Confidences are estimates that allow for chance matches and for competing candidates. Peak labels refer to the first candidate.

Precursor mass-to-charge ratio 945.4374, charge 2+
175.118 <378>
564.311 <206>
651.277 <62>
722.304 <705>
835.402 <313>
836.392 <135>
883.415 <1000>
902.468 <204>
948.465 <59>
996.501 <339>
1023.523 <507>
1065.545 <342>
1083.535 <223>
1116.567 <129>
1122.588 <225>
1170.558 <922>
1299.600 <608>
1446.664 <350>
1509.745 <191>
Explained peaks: [(175.118, "y1 +R"), (564.311, "y4 +LFE"), (883.415, "y7 +GMM"), (996.501, "y8 +I"), (1083.535, "y9 +S"), (1170.558, "y10 +S"), (1299.600, "y11 +E"), (1446.664, "y12 +F")]
Sequence: ELSNFESSIGMMLFER [high]
Modifications: none | Precursor mass error: -5.1 ppm | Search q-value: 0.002 | Protein match: Transcriptional regulator, LysR family (PP_3779, Q88GE5) | Residues: 37-52 | Organism: Pseudomonas putida

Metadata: The sample was obtained from Pseudomonas putida KT2440. Sample details: strain: PaW85 (KT2440 isogenic); material: whole cells; genotype: truA deletion; medium: M9 glucose + casamino acids; time: mid-log phase. The enzyme used for digestion was trypsin. The instrument was LTQ Orbitrap XL.